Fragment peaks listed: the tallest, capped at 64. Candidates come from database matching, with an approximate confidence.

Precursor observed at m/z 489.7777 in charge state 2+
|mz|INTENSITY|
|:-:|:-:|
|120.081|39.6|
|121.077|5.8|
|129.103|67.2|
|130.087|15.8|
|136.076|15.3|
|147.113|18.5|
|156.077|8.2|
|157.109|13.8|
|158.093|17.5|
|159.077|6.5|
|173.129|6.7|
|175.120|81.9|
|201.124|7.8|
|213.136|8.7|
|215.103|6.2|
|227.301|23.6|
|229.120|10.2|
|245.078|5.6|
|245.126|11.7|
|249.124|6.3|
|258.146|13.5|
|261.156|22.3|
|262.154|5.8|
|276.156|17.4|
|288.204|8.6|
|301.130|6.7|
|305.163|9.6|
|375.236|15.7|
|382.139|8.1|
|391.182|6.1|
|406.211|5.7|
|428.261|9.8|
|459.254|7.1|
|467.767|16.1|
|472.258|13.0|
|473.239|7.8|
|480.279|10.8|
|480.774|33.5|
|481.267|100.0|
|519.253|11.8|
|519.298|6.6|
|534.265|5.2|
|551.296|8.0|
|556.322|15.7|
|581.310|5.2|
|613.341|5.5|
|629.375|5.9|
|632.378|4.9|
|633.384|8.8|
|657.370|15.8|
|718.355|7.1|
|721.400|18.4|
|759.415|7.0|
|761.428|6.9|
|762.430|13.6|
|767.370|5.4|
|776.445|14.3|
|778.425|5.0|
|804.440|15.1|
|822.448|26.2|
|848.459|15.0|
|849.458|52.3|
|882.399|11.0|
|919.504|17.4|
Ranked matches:
- RTGLQTFR, probability 0.50
- RTGIQTFR, probability 0.50
The sequence fits with Ile and with Leu.
Neutral mass: 977.541 Da
Matched peaks under the best match: 120.081 -> immonium F | 157.109 -> y1-H2O | 158.093 -> y1-NH3 | 159.077 -> TG internal | 175.120 -> y1 | 249.124 -> TF internal | 305.163 -> y2-NH3 | 406.211 -> y3-NH3 | 428.261 -> b4 | 480.774 -> prec-H2O^2+ | 481.267 -> prec-NH3^2+ | 534.265 -> y4-NH3 | 551.296 -> y4 | 556.322 -> b5 | 629.375 -> a6 | 657.370 -> b6 | 721.400 -> y6 | 776.445 -> a7 | 804.440 -> b7 | 822.448 -> y7

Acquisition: The sample derives from Arabidopsis thaliana. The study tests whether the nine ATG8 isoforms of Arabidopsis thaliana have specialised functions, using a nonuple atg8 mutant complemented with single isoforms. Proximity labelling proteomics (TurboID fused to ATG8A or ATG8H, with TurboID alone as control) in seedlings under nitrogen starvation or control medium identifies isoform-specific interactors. Experimental condition: strain: Col-0; material: seedlings, 7-day-old; extract: streptavidin pull-down of biotinylated proteins, on-bead trypsin digest. Enzymatic digestion was performed using trypsin. Note that the data were acquired on Orbitrap Exploris 480 with HCD fragmentation.